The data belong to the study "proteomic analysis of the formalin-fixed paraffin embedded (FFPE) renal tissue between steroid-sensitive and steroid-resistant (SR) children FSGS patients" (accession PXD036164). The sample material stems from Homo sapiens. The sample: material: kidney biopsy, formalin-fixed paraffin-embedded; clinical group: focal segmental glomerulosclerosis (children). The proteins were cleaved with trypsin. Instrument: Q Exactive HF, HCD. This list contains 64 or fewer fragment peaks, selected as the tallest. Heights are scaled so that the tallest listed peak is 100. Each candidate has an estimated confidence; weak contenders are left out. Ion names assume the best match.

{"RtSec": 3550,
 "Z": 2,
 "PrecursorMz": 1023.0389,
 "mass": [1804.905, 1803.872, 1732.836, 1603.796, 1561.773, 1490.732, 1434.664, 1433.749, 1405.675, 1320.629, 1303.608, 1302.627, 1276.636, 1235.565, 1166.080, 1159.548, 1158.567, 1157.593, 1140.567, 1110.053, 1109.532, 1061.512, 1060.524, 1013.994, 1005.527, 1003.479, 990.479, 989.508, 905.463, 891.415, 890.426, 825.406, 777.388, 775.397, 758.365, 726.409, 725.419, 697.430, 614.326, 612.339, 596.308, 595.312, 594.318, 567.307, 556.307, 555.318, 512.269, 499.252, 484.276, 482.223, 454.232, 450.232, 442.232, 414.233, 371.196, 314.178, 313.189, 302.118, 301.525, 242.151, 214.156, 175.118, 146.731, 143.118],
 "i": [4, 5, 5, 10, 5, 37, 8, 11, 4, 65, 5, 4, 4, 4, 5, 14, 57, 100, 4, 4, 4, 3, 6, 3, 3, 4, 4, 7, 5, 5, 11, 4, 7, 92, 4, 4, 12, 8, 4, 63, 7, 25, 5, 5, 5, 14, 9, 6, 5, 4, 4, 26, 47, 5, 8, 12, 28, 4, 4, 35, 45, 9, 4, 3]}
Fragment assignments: {"y1": 175.118, "a2": 214.156, "b2": 242.151, "b3": 313.189, "internal AELG": 371.196, "b4": 442.232, "y4": 450.232, "b5": 555.318, "b6-H2O": 594.318, "b6": 612.339, "a7": 697.430, "b7": 725.419, "y7-NH3": 758.365, "y7": 775.397, "y8": 890.426, "y9": 989.508, "y10": 1060.524, "y11-NH3": 1140.567, "y11": 1157.593, "y12-H2O": 1302.627, "y12-NH3": 1303.608, "y12": 1320.629, "y13": 1433.749, "y14": 1490.732}
Rank 1: (+57.02)-AIAELGIYPAVDPLDSTSR
Estimated confidence: medium, 75%